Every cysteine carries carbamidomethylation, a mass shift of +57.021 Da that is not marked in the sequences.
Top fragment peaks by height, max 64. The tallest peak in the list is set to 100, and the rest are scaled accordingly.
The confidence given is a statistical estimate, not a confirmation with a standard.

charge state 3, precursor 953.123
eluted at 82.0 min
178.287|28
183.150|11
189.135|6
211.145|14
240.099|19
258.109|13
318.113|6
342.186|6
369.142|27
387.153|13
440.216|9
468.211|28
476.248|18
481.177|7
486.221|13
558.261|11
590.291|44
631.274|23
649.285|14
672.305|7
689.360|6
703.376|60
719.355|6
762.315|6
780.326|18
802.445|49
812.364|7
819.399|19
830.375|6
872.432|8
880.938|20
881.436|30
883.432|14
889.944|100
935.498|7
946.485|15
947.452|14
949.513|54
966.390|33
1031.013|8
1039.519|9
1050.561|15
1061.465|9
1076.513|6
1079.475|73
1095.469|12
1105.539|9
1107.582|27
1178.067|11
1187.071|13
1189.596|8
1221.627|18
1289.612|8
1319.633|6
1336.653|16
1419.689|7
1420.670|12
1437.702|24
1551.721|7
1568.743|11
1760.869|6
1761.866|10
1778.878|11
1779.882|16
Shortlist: {"EQEVYMGEIPLMTDNGTFVINGTE[+14.0157]R": "low", "EQEVYMGEIPLMTDNGTFVINGTER[+14.0157]": "very low"}
The site of the modification is ambiguous.
From protein: DNA-directed RNA polymerase subunit beta (rpoB, P0A8V4) | Position in protein: 119-143
Fragment matches (best match):
183.150: IP-CO internal
211.145: IP internal
240.099: b2-H2O
258.109: b2
318.113: MGE internal
342.186: PLM internal
369.142: b3-H2O
387.153: b3
468.211: b4-H2O
476.248: y4
481.177: YMGE internal
486.221: b4
558.261: PLMTD internal
590.291: y5
631.274: b5-H2O
649.285: b5
672.305: PLMTDN internal
703.376: y6
719.355: y13++
762.315: b6-H2O
780.326: b6
802.445: y7
880.938: y16-H2O++
881.436: y16-NH3++
889.944: y16++
946.485: y17++
947.452: precursor-NH3+++
949.513: y8
966.390: b8
1031.013: y19-NH3++
1039.519: y19++
1050.561: y9
1061.465: b9-H2O
1079.475: b9
1107.582: y10
1178.067: y21-NH3++
1221.627: y11
1289.612: b11
1319.633: y12-NH3
1336.653: y12
1419.689: y13-H2O
1437.702: y13
1551.721: y14-NH3
1568.743: y14
1760.869: y16-H2O
1761.866: y16-NH3
1778.878: y16
1779.882: y16 isotope

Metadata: The analysed material came from Escherichia coli. Protease for the digest: trypsin. Mass spectrometer Orbitrap Fusion Lumos, fragmentation HCD.